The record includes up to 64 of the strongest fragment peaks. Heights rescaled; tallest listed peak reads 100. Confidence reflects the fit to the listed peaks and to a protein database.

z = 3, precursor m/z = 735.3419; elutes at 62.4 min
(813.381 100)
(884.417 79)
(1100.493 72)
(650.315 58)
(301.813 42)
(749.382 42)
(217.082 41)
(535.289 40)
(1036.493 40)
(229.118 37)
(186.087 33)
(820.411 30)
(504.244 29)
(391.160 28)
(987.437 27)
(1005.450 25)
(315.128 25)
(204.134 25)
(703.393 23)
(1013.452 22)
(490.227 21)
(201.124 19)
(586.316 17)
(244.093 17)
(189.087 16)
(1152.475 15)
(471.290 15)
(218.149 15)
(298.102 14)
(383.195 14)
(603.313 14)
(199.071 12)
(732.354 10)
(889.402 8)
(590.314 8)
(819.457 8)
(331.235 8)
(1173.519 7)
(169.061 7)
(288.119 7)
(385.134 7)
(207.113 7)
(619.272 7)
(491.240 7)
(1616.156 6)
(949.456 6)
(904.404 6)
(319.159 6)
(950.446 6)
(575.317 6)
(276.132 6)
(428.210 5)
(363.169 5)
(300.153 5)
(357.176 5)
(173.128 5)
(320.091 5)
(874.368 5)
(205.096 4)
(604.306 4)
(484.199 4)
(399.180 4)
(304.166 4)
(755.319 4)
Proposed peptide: IDAGFVEGDTVSEAYDGM[Oxidation]IAK (prob. 0.99)
Mods: oxidation on M18
Formula: C95H146N22O36S
Calculated mass: 2202.9991 Da
Precursor mass error: +2.2 ppm
Share of listed intensity explained: 70%
Bonds covered: 16 of 20
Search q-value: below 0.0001
Protein: Uncharacterized protein (SMACR_01282, A0A8S8ZXI4)
Residues: 424-444
Observed mass: 2203.004 Da
Order not fixed by the main ion series: I1-D2, G8-D9, G17-M18, A20-K21
Matched peaks: [(189.09, "int. DT-CO"), (199.07, "int. DT-H2O"), (201.12, "a2"), (205.10, "int. GF"), (217.08, "int. DT"), (218.15, "y2"), (229.12, "b2"), (244.09, "int. DAG"), (276.13, "int. AGF"), (288.12, "int. SEA"), (300.15, "b3"), (304.17, "int. GFV"), (320.09, "int. DGM[Oxidation]"), (331.24, "y3"), (357.18, "b4"), (391.16, "int. DAGF"), (471.29, "y5-CH4SO"), (504.24, "b5"), (535.29, "y5"), (575.32, "a6"), (586.32, "y6-CH4SO"), (603.31, "b6"), (650.32, "y6"), (732.35, "b7"), (749.38, "y7-CH4SO"), (813.38, "y7"), (884.42, "y8"), (904.40, "b9"), (949.46, "y9-CH4SO"), (987.44, "b10-H2O"), (1005.45, "b10"), (1013.45, "y9"), (1036.49, "y10-CH4SO"), (1100.49, "y10")]

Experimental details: Sample organism: Sordaria macrospora. Conditions of this sample: strain: R19027 (wild type); genotype: wild type; genome: PRJNA391581; material: mycelium; time: 7 days; medium: BMM liquid medium; method: trypsin digestion, pH 8. Cleaved with trypsin.